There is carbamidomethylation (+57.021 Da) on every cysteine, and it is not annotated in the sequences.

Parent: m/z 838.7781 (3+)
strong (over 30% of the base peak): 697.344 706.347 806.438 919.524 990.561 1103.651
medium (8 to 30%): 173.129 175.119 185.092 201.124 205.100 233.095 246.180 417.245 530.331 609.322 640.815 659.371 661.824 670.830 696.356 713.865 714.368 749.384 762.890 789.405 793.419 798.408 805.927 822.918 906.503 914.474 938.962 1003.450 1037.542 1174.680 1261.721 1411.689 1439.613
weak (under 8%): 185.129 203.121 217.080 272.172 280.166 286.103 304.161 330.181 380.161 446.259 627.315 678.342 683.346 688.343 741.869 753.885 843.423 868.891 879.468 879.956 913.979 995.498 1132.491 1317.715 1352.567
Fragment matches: 990.56 -> y8, 806.44 -> y6, 919.52 -> y7, 706.35 -> b13^2+, 1103.65 -> y9, 697.34 -> b13-H2O^2+, 659.37 -> y5, 798.41 -> b15^2+, 661.82 -> b12-H2O^2+, 530.33 -> y4, 175.12 -> y1, 762.89 -> b14^2+, 1037.54 -> b9, 670.83 -> b12^2+, 1261.72 -> y11, 906.50 -> b8, 1174.68 -> y10, 1411.69 -> b13, 793.42 -> b7, 417.25 -> y3, 627.32 -> b11^2+, 304.16 -> y2, 753.89 -> b14-H2O^2+, 217.08 -> int SE, 185.13 -> int AI
Likeliest peptide: IGKHELDIMSESAIAIFEIIER
ID confidence: very high
Elemental formula: C112H184N28O35S; Theoretical neutral mass: 2513.3200 Da; Explained intensity: 62%; Cleavages seen: 14 of 21; Organism: Nematostella vectensis; Neutral mass: 2513.312 Da

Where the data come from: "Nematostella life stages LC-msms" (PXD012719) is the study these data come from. The biological material was derived from Nematostella vectensis. Peptides were produced with trypsin as the protease. Recorded with HCD fragmentation (instrument: Q Exactive).